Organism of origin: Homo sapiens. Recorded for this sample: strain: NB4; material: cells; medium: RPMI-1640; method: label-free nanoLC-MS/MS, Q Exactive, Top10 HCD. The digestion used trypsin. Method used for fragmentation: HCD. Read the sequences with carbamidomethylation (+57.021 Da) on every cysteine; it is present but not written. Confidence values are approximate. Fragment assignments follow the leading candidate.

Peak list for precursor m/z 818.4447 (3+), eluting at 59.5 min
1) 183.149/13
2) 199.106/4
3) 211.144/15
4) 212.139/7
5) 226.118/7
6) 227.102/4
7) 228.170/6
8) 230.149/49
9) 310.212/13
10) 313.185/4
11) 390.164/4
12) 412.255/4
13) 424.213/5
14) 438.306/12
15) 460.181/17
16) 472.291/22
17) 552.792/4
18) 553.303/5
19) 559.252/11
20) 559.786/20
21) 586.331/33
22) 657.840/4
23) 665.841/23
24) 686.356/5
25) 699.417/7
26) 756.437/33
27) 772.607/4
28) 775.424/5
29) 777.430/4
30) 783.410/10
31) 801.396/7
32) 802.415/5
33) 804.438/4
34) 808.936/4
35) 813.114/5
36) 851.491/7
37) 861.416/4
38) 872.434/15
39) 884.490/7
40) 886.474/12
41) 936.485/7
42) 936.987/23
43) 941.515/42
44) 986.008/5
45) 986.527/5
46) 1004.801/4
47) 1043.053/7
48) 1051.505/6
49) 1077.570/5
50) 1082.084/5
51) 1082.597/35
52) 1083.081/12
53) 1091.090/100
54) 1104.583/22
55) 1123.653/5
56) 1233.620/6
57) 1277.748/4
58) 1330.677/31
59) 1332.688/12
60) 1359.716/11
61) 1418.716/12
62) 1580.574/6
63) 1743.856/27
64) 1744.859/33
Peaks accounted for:
472.291 → y4
586.331 → y5
699.417 → y6
756.437 → y7
884.490 → y8
941.515 → y9
1104.583 → y10
552.792 → y10^2+
1233.620 → y11
1330.677 → y12
665.841 → y12^2+
1743.856 → y16
872.434 → y16^2+
936.485 → y17^2+
986.008 → y18^2+
1091.090 → y20^2+
1123.653 → b10
1082.084 → y20-H2O^2+
183.149 → int. PI-CO
199.106 → int. PE-CO
211.144 → int. PI
226.118 → int. PQ
227.102 → int. PE
228.170 → int. VK
310.212 → int. PIV
390.164 → int. PEY
438.306 → int. KPIV
1744.859 → y16 isotope
Best hit: [Carbamyl]-TKPIVKPQTSPEYGQGINPISR (near certain)
Molecular formula: C108H177N31O34
Precursor error: +2.0 ppm
Taxon: Homo sapiens
Residues the ladder does not order: T1-K2, P3-I4, P7-S10, P19-R22